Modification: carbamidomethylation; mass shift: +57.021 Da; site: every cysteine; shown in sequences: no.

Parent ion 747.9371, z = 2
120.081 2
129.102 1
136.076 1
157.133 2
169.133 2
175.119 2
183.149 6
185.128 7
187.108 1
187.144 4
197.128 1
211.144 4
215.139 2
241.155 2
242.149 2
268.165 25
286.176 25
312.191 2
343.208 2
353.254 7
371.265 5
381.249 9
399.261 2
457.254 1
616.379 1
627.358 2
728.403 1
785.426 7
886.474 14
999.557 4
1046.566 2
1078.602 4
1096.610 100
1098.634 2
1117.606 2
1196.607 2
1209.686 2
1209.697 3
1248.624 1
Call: LATIPITGTGINPAR
How sure: confident, 99%
PTMs: none
Monoisotopic mass: 1493.8566 Da
Matched intensity: 89%
Cleavages seen: 11 of 14
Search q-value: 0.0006
Termini: one end was not made by the enzyme
Assigned peaks: y1 = 175.119, y3 = 343.208, y4 = 457.254, y6 = 627.358, y7 = 728.403, y8 = 785.426, y9 = 886.474, y10 = 999.557, y11 = 1096.610, y12 = 1209.697, b2 = 185.128, b3 = 286.176, b4 = 399.261, y11-H2O = 1078.602, b3-H2O = 268.165, b4-H2O = 381.249, a2 = 157.133, a4 = 371.265, internal IP-CO = 183.149, internal TI-CO = 187.144, internal TI-H2O = 197.128, internal IP = 211.144, internal TI = 215.139, internal TIP = 312.191

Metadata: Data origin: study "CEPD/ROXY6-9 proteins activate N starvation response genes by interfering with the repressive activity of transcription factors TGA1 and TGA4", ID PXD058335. The sample was obtained from Arabidopsis thaliana. Recorded for this sample: strain: Col-0; material: root; treatment: biotin 150 µM, 1 h; extract: streptavidin pull-down of biotinylated proteins. Proteolysis was carried out with trypsin. The spectra were recorded on Q Exactive HF. Processing: isotope clusters collapsed and converted to charge 1; other peaks left as measured.